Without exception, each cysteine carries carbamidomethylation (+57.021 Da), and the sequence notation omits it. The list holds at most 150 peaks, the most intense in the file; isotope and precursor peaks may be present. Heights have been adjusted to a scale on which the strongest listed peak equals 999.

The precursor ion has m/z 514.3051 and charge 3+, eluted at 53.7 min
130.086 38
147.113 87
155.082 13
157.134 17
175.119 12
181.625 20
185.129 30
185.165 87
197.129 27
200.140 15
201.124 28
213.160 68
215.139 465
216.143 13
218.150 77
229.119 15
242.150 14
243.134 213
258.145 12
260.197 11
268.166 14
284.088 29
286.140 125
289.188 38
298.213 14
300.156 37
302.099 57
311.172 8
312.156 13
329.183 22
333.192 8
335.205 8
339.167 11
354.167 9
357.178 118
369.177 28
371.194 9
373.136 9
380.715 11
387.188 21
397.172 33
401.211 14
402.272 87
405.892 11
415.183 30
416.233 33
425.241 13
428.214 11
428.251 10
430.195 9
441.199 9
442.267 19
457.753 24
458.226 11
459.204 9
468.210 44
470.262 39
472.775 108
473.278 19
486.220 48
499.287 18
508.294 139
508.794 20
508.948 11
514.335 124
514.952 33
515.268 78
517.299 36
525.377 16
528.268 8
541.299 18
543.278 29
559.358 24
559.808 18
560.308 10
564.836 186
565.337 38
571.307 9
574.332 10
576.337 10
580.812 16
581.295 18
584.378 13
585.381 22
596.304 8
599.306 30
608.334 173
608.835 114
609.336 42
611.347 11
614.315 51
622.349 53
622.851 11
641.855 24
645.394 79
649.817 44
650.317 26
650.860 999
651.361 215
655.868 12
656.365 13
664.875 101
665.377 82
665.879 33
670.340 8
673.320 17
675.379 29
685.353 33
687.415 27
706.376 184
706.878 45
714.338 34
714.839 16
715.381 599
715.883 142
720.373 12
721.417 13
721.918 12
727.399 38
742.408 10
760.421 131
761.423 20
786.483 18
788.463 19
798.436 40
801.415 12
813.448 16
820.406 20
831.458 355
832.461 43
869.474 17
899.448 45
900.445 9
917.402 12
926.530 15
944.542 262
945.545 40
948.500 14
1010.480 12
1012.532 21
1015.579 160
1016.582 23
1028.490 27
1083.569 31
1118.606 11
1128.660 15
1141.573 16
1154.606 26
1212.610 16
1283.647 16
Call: VILPGLKEDSQTLK (probable)
Mods: none
Monoisotopic mass: 1539.8872 Da
Precursor error: +4.1 ppm
Matched intensity: 12%
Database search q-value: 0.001
Neutral mass: 1539.893 Da
Peak assignments: 130.086 (y(1)-NH3), 147.113 (y(1)), 185.165 (a(2)), 213.160 (b(2)), 260.197 (y(2)), 405.892 (y(11)^3+), 559.808 (y(10)^2+), 560.308 (y(10)^2+ iso1), 576.337 (y(5)), 608.334 (y(11)^2+), 608.835 (y(11)^2+ iso1), 609.336 (y(11)^2+ iso2), 655.868 (y(12)-H2O^2+), 656.365 (y(12)-NH3^2+), 664.875 (y(12)^2+), 665.377 (y(12)^2+ iso1), 665.879 (y(12)^2+ iso2), 721.417 (y(13)^2+), 721.918 (y(13)^2+ iso1), 820.406 (y(7)), 948.500 (y(8)), 1118.606 (y(10))
Looks chimeric with: LEGDLALADKDLAAK [z=3] - 218.150 (y(2)), 243.134 (b(2)), 289.188 (y(3)), 300.156 (b(3)), 402.272 (y(4)), 415.183 (b(4)), 517.299 (y(5)), 528.268 (b(5)), 599.306 (b(6)), 645.394 (y(6)), 760.421 (y(7)), 831.458 (y(8)), 944.542 (y(9)), 1015.579 (y(10)), 1128.660 (y(11)), 1141.573 (b(11))

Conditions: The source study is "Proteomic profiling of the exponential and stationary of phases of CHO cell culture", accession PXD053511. Derived from Cricetulus griseus. The sample: strain: CHO-K1GS (non-antibody producing); material: cell pellet; medium: CD FortiCHO with 4 mM L-glutamine; treatment: cycloheximide before harvest; dose: 100 µg/ml for 5 min; time: 96 h (exponential phase). Enzyme used for proteolysis: trypsin. Acquisition details: instrument Orbitrap Eclipse, fragmentation HCD.